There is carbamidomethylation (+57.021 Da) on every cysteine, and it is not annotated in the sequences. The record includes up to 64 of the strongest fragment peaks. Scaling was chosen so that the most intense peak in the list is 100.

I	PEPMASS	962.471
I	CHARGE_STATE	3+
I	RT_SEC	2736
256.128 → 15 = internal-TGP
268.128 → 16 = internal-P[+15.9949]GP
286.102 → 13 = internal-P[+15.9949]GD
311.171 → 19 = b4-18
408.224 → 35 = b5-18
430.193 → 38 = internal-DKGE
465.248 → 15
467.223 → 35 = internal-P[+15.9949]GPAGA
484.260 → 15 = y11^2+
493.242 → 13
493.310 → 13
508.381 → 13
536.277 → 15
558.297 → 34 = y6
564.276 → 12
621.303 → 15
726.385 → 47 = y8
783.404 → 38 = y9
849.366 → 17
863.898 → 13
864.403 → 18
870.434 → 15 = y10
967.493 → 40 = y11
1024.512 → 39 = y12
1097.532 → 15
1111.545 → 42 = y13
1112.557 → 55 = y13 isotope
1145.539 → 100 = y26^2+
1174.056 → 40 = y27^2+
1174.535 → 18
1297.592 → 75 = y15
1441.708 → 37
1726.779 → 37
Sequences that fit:
1) GLTGPIGP[+15.9949]P[+15.9949]GPAGAP[+15.9949]GDKGESGPSGPAGPTGAR	0.20
2) GLTGPIGPP[+15.9949]GP[+15.9949]AGAP[+15.9949]GDKGESGPSGPAGPTGAR	0.20
Positional isomers that this scan does not fully resolve.
Precursor neutral mass: 2884.391 Da

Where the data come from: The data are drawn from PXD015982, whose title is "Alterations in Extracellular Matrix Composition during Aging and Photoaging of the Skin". Sampled organism(s): Homo sapiens. Sample details: material: skin, forearm (sun-exposed); extract: insoluble ECM fraction (CNBr digest). The digest was prepared with trypsin. What were the spectra measured on? LTQ Orbitrap Velos.